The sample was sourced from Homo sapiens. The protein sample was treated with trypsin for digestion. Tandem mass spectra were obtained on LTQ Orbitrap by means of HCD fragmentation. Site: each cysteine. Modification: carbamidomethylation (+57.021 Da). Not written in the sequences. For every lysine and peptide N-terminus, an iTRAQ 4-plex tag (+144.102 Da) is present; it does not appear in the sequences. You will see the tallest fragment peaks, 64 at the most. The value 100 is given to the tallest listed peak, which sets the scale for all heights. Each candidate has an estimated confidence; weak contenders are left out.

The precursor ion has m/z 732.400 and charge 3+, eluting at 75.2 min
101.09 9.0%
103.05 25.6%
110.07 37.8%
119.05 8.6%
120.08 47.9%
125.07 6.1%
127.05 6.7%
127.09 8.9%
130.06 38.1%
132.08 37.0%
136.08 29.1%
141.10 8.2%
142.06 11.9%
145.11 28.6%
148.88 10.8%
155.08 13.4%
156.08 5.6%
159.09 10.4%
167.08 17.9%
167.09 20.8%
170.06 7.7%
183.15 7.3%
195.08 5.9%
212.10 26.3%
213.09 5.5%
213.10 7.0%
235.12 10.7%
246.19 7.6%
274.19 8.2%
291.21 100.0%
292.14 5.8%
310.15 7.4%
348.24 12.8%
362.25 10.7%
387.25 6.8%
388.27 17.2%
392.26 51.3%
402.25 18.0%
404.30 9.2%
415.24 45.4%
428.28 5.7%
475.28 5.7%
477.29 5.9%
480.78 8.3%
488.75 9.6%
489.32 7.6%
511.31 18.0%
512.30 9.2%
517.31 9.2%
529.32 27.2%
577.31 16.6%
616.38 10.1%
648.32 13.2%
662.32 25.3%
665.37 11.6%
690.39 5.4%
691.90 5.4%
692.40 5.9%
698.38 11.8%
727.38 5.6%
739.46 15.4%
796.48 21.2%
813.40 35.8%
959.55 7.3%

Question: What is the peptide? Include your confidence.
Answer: VGNPWDPNVLYGPLHTK, firm

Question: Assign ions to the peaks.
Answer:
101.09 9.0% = ?
103.05 25.6% = ?
110.07 37.8% = immonium H
119.05 8.6% = ?
120.08 47.9% = ?
125.07 6.1% = ?
127.05 6.7% = ?
127.09 8.9% = internal GP-CO
130.06 38.1% = ?
132.08 37.0% = ?
136.08 29.1% = immonium Y
141.10 8.2% = ?
142.06 11.9% = ?
145.11 28.6% = tag ion
148.88 10.8% = ?
155.08 13.4% = internal GP
156.08 5.6% = ?
159.09 10.4% = immonium W
167.08 17.9% = ?
167.09 20.8% = ?
170.06 7.7% = ?
183.15 7.3% = ?
195.08 5.9% = ?
212.10 26.3% = internal NP
213.09 5.5% = internal DP
213.10 7.0% = ?
235.12 10.7% = ?
246.19 7.6% = ?
274.19 8.2% = y1-NH3
291.21 100.0% = y1
292.14 5.8% = ?
310.15 7.4% = ?
348.24 12.8% = ?
362.25 10.7% = ?
387.25 6.8% = a3
388.27 17.2% = ?
392.26 51.3% = y2
402.25 18.0% = ?
404.30 9.2% = ?
415.24 45.4% = b3
428.28 5.7% = ?
475.28 5.7% = ?
477.29 5.9% = ?
480.78 8.3% = ?
488.75 9.6% = ?
489.32 7.6% = ?
511.31 18.0% = y3-H2O
512.30 9.2% = b4
517.31 9.2% = ?
529.32 27.2% = y3
577.31 16.6% = ?
616.38 10.1% = ?
648.32 13.2% = ?
662.32 25.3% = ?
665.37 11.6% = ?
690.39 5.4% = ?
691.90 5.4% = y11++
692.40 5.9% = y11++ isotope
698.38 11.8% = b5
727.38 5.6% = ?
739.46 15.4% = y5
796.48 21.2% = y6
813.40 35.8% = b6
959.55 7.3% = y7

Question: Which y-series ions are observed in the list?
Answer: y1, y2, y3, y5, y6, y7 and y11.